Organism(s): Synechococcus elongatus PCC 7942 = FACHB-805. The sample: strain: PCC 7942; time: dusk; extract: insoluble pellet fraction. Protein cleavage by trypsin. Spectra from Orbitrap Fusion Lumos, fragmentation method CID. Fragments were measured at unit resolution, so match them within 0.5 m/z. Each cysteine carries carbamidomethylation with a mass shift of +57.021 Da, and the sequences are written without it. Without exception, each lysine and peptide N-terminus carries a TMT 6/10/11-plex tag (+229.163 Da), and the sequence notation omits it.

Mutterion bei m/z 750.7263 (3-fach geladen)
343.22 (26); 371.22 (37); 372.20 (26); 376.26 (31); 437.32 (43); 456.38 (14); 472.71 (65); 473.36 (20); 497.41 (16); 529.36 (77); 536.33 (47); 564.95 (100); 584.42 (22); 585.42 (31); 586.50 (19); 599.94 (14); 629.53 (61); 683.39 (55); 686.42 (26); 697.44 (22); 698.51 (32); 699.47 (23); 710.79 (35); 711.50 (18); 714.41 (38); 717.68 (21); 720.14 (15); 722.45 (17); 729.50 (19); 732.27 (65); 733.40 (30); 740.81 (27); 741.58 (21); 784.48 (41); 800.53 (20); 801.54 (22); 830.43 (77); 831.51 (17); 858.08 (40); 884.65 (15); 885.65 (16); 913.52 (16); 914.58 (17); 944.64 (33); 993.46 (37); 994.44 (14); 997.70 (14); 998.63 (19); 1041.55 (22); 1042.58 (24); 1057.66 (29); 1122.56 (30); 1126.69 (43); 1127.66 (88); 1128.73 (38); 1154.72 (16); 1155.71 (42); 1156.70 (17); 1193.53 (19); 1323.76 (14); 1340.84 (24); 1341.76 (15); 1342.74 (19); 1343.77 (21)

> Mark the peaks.
376.26 is y1; 536.33 is y2; 683.39 is y3; 830.43 is y4; 993.46 is y5; 497.41 is y5^2; 1122.56 is y6; 1193.53 is y7; 343.22 is b1; 944.64 is b8; 472.71 is b8^2; 1057.66 is b9; 529.36 is b9^2; 564.95 is b10^2; 629.53 is b11^2; 710.79 is b12^2; 858.08 is b14^2; 784.48 is b13^2 or b6-18; 831.51 is y4+i; 994.44 is y5+i

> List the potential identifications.
* LAPYAGAAIAEYFM(ox)CK - very high, 99%

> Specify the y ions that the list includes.
y1, y2, y3, y4, y5, y6 and y7.

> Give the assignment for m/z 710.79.
You are looking at b12^2 at m/z 710.79, which corresponds to the first 12 residues (LAPYAGAAIAEY), charge 2+.

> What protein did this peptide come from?
ATP synthase subunit alpha (atpA, Q31RF1), residues 238 to 253.